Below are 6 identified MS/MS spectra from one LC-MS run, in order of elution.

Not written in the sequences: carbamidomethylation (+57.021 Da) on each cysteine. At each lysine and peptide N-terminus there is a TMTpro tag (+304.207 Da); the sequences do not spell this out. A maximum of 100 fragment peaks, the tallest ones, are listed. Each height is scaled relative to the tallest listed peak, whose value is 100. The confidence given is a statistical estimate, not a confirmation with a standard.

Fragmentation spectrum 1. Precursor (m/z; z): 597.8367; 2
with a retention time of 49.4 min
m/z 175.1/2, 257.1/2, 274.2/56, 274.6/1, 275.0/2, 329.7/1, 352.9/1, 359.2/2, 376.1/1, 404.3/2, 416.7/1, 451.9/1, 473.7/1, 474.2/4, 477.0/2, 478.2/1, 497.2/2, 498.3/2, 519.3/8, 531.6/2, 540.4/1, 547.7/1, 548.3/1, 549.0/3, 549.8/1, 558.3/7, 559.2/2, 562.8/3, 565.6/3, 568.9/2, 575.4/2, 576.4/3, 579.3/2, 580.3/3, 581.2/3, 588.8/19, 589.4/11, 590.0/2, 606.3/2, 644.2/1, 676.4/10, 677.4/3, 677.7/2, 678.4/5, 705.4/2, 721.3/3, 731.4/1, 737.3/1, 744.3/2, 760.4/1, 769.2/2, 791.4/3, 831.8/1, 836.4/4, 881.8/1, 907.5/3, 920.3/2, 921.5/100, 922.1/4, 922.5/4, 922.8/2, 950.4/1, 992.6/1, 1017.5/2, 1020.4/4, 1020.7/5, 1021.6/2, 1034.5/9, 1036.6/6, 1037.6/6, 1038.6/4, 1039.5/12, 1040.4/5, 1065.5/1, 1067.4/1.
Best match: VDSVTDVR - 99%
Explained peaks: 175.1 y(1), 274.2 y(2), 404.3 b(1), 519.3 b(2), 588.8 precursor-H2O++, 589.4 y(5), 606.3 b(3), 676.4 y(6), 705.4 b(4), 791.4 y(7), 921.5 b(6), 1020.7 b(7), 1021.6 b(7) M+1

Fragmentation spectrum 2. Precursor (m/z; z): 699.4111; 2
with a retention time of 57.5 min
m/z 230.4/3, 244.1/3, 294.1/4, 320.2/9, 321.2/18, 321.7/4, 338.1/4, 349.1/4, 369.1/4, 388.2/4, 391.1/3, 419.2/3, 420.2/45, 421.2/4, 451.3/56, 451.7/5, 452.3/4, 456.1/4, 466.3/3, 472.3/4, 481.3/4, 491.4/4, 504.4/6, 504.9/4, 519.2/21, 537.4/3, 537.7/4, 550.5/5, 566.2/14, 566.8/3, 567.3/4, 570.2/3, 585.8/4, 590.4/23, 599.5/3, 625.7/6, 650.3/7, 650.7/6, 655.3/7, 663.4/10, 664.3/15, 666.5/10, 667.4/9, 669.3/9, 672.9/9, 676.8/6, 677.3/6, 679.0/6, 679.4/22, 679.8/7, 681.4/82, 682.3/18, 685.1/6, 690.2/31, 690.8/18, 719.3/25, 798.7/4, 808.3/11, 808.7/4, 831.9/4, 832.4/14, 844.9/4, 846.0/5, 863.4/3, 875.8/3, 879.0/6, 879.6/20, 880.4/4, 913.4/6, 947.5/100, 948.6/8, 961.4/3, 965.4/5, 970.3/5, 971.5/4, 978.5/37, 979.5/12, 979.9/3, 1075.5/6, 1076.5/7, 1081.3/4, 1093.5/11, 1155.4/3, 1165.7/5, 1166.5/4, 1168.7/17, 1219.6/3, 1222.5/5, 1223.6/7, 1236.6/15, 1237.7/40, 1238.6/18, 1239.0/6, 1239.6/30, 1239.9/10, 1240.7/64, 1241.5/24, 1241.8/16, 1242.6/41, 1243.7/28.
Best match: DVAELDK - 99%
Explained peaks: 420.2 b(1), 421.2 b(1) M+1, 451.3 y(1), 519.2 b(2), 566.2 y(2), 590.4 b(3), 679.4 y(3), 690.2 precursor-H2O++, 719.3 b(4), 808.3 y(4), 832.4 b(5), 879.6 y(5), 880.4 y(5) M+1, 947.5 b(6), 948.6 b(6) M+1, 978.5 y(6), 979.5 y(6) M+1

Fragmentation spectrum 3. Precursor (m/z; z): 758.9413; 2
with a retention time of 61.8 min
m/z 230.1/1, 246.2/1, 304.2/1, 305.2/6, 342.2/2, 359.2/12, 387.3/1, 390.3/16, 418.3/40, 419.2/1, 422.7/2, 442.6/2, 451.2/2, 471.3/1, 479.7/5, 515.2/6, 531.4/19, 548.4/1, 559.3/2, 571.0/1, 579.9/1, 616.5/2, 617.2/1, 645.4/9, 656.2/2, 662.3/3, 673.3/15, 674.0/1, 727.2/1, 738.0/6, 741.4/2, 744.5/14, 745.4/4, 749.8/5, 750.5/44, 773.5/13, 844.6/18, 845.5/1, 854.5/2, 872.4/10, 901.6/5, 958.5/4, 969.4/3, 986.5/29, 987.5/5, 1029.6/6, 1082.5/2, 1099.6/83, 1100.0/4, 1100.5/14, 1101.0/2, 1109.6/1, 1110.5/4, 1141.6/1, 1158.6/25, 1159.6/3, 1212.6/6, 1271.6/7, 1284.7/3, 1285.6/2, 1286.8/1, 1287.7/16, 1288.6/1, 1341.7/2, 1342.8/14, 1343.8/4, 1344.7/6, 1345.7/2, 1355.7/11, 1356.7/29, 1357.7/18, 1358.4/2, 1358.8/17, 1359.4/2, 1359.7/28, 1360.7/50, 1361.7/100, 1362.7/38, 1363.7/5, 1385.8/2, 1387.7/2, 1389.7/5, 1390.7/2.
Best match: ILNQAGGAEIAR - 99%
Explained peaks: 246.2 y(2), 342.2 y(3)-NH3, 359.2 y(3), 390.3 a(1), 418.3 b(1), 419.2 b(1) M+1, 531.4 b(2), 559.3 y(5), 645.4 b(3), 673.3 y(7), 744.5 y(8), 773.5 b(4), 844.6 b(5), 845.5 b(5) M+1, 872.4 y(9), 901.6 b(6), 958.5 b(7), 986.5 y(10), 987.5 y(10) M+1, 1029.6 b(8), 1099.6 y(11), 1158.6 b(9), 1159.6 b(9) M+1, 1271.6 b(10), 1342.8 b(11), 1343.8 b(11) M+1

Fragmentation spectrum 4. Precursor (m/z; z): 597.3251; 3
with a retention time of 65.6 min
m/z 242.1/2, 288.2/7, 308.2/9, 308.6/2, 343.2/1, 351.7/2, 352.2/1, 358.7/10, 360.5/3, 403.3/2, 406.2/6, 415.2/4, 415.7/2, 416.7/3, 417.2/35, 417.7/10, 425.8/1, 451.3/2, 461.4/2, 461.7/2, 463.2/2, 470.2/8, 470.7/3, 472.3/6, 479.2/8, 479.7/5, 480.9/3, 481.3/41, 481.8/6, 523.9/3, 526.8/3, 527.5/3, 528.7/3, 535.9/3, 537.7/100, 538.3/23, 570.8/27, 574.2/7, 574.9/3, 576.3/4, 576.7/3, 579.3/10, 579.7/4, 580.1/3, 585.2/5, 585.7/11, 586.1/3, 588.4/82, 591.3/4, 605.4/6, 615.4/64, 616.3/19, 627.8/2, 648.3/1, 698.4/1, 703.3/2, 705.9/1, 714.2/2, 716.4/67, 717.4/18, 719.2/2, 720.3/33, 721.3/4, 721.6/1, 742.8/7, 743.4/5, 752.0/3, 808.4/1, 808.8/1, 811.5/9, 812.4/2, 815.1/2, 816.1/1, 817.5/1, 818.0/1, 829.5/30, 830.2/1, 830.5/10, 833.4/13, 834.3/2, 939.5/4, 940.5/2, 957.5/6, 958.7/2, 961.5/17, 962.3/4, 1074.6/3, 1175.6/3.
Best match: NGEDLQLTPTELR - 99%
Explained peaks: 288.2 y(2), 308.2 y(5)++, 358.7 y(6)++, 415.2 y(7)++, 417.2 y(3), 472.3 b(6)-H2O++, 479.2 y(8)++, 481.3 b(6)++, 535.9 y(9)++, 537.7 b(7)++, 579.3 b(8)-H2O++, 588.4 b(8)++, 605.4 b(3), 615.4 y(5), 616.3 y(5) M+1, 716.4 y(6), 717.4 y(6) M+1, 720.3 b(4), 721.3 b(4) M+1, 752.0 b(11)++, 811.5 y(7)-H2O, 812.4 y(7)-H2O M+1, 829.5 y(7), 833.4 b(5), 834.3 b(5) M+1, 957.5 y(8), 961.5 b(6), 962.3 b(6) M+1, 1074.6 b(7), 1175.6 b(8)

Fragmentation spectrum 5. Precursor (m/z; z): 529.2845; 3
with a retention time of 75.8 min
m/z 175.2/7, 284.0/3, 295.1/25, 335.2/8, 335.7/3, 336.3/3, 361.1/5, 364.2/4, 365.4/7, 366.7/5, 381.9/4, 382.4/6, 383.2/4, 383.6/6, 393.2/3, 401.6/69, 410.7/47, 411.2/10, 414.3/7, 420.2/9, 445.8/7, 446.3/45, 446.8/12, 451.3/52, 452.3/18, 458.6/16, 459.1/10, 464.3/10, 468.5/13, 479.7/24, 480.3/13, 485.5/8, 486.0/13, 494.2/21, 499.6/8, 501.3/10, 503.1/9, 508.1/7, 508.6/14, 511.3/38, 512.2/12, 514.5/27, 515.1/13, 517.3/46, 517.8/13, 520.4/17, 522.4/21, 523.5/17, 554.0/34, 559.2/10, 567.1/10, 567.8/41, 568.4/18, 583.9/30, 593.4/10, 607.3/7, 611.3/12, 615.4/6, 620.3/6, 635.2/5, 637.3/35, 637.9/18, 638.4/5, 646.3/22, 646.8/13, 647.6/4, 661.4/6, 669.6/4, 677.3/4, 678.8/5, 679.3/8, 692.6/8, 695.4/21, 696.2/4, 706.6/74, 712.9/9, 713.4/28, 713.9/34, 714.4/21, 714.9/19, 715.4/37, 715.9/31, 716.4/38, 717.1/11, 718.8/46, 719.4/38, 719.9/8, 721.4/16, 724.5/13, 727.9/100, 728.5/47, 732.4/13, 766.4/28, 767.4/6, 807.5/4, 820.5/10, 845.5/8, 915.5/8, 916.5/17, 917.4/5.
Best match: SIDTVANTGQYL - 90%
Explained peaks: 295.1 y(2), 364.2 a(1), 446.3 b(6)++, 480.3 y(4), 554.0 b(8)++, 620.3 b(3), 637.3 b(10)-H2O++, 646.3 b(10)++, 695.4 y(6), 718.8 b(11)-H2O++, 721.4 b(4), 727.9 b(11)++, 766.4 y(7), 767.4 y(7) M+1, 820.5 b(5)

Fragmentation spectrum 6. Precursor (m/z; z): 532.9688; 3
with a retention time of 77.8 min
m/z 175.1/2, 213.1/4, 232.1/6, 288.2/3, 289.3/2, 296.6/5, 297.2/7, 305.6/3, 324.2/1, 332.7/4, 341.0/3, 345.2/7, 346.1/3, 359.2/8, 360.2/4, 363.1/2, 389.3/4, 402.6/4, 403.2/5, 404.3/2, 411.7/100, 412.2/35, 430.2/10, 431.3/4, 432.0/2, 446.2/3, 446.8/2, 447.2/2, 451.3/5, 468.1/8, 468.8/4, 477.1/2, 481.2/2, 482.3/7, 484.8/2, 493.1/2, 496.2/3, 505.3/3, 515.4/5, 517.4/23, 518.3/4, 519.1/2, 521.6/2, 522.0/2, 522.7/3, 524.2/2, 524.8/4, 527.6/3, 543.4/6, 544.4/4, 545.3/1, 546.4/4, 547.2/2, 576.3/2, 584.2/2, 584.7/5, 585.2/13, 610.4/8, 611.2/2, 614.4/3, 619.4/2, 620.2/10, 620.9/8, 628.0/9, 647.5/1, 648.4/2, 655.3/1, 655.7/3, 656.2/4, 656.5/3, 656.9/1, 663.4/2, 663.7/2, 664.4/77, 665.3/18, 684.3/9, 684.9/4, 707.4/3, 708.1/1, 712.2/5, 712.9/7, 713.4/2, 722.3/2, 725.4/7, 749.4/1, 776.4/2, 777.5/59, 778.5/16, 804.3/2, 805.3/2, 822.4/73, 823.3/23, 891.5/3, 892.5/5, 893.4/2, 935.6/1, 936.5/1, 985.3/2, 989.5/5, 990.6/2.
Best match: GAITDEYLAAIR - 90%
Explained peaks: 175.1 y(1), 288.2 y(2), 359.2 y(3), 412.2 y(4)-H2O, 430.2 y(4), 517.4 y(9)-H2O++, 543.4 y(5), 546.4 b(3), 547.2 b(3) M+1, 620.2 b(9)++, 891.5 b(6)

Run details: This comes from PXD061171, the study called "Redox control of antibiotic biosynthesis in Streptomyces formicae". The sample was sourced from Streptomyces formicae. Sample details: material: whole-cell biomass; medium: SFM agar; time: 5 days growth. Digestion of the proteins employed trypsin. Data were collected with CID fragmentation on Orbitrap Eclipse. Fragment m/z values are accurate only to about 0.5.